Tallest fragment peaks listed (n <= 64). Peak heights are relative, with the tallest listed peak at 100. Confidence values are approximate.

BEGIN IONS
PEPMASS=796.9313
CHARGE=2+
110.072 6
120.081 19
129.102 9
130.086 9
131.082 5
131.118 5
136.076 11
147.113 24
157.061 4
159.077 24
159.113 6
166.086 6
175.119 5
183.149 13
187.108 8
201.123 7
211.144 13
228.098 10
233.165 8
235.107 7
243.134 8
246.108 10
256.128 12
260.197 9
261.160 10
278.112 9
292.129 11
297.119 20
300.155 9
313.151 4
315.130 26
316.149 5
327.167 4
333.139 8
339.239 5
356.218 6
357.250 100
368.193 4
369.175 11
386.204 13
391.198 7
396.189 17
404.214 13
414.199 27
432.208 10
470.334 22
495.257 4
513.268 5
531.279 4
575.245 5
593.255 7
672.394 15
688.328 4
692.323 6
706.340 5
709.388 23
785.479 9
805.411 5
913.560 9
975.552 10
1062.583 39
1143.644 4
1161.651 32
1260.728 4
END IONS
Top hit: TGSSVVSW[Trp->Kynurenin]LSDIPLK
ID confidence: likely, 80%
Alternatives: TGSSVVSW[Trp->Kynurenin]LSDLPLK (long shot, 10%)
Mass alone cannot separate the I and L versions.
Interpreted peaks under the best match: 147.113 (y1 +K) | 260.197 (y2 +L) | 357.250 (y3 +P) | 470.334 (y4 +I) | 672.394 (y6 +SD) | 785.479 (y7 +L) | 975.552 (y8 +W[Trp->Kynurenin]) | 1062.583 (y9 +S) | 1161.651 (y10 +V) | 1260.728 (y11 +V) | 159.077 (b2 +TG) | 246.108 (b3 +S) | 333.139 (b4 +S) | 432.208 (b5 +V) | 531.279 (b6 +V) | 129.102 (y1-H2O) | 130.086 (y1-NH3) | 339.239 (y3-H2O) | 1143.644 (y10-H2O) | 709.388 (y13-NH3 2+) | 228.098 (b3-H2O) | 315.130 (b4-H2O) | 414.199 (b5-H2O) | 513.268 (b6-H2O) | 131.082 (a2) | 404.214 (a5) | 159.113 (int SV-CO) | 183.149 (int IP-CO) | 187.108 (int SV) | 201.123 (int LS) | 211.144 (int IP) | 278.112 (int SW[Trp->Kynurenin]) | 316.149 (int LSD) | 391.198 (int SW[Trp->Kynurenin]L)

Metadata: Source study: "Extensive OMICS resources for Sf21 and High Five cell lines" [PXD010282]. Species listed for the study: Spodoptera frugiperda and Trichoplusia ni. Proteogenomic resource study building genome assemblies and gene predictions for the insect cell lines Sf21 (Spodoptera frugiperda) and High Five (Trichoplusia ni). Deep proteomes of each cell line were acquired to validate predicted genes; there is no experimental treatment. Conditions of this sample: strain: Sf21; material: cells; extract: tryptic peptides, high pH reversed-phase prefractionated; method: MaxQuant Andromeda peak list, HCD FTMS. Proteins were cut into peptides with trypsin. Where isotope peaks gave a fragment's charge, it was converted to its singly charged m/z.